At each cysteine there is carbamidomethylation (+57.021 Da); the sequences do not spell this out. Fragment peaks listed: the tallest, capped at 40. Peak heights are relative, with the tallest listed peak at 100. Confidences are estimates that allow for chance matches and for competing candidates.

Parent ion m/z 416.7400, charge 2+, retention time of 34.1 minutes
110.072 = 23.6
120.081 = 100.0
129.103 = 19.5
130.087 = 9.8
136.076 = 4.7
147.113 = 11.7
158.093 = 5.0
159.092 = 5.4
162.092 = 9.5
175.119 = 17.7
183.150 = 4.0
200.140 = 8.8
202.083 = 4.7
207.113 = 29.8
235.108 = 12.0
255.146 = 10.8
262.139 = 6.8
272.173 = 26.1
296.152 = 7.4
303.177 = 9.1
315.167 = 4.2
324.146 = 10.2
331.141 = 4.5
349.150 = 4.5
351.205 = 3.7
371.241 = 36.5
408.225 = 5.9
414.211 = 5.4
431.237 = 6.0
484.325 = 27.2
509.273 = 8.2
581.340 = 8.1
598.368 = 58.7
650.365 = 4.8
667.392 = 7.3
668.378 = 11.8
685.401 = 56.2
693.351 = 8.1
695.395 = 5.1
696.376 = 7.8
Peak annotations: 175.119 = y1 +R, 272.173 = y2 +P, 371.241 = y3 +V, 484.325 = y4 +I, 598.368 = y5 +N, 685.401 = y6 +S, 235.108 = b2 +FS, 349.150 = b3 +N, 158.093 = y1-NH3, 255.146 = y2-NH3, 581.340 = y5-NH3, 667.392 = y6-H2O, 668.378 = y6-NH3, 331.141 = b3-H2O, 207.113 = a2, 408.225 = precursor-NH3^2, 202.083 = int SN, 315.167 = int SNI, 120.081 = imm. F
Interpretation: FSNIVPR
Estimated probability: 99%
Modifications: none
Elemental formula: C38H61N11O10
Precursor error: +6.2 ppm
Protein: E3 SUMO-protein ligase RanBP2 (RANBP2, P49792)
Residues: 3085-3091
Species: Homo sapiens
Order not fixed by the main ion series: none

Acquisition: The sample under study is from Homo sapiens. The data were collected using HCD fragmentation.